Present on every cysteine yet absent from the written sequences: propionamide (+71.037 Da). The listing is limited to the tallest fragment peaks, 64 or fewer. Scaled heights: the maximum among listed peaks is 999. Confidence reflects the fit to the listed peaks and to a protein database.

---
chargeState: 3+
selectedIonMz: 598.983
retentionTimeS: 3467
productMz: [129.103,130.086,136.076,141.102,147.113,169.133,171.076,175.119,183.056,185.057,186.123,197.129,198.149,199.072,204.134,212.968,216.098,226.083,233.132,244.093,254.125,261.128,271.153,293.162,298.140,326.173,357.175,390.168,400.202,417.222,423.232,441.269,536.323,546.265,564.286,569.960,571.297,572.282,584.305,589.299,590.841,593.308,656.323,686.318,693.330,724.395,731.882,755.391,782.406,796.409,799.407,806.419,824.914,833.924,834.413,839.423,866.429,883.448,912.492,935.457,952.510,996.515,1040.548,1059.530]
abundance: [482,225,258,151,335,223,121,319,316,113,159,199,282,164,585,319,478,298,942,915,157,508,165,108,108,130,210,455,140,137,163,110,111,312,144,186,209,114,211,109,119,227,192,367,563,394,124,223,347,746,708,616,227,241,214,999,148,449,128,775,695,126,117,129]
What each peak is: 147.113 y1, 204.134 y2, 656.323 y6, 755.391 y7, 883.448 y8, 271.153 b2, 686.318 b7, 799.407 b8, 400.202 b8²⁺, 912.492 b9, 1040.548 b10, 796.409 b15²⁺, 824.914 b16²⁺, 129.103 y1-H2O, 130.086 y1-NH3, 186.123 y2-H2O, 866.429 y8-NH3, 254.125 b2-NH3, 593.308 prec-NH3³⁺
Leading candidate: NRPSSGSLIQVVTTEGK with a sodium ion in place of a proton (+21.982 Da) (unlocalised)
Posterior probability: 90%
Observed mass: 1793.927 Da

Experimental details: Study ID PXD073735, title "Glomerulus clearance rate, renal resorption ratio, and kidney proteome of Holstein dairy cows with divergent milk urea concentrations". The sample originates from Bos taurus. The sample: strain: German Holstein; material: kidney cortex and medulla; medium: total mixed ration, 15% crude protein. The peptides result from digestion with trypsin. Note that the instrument was Q Exactive HF.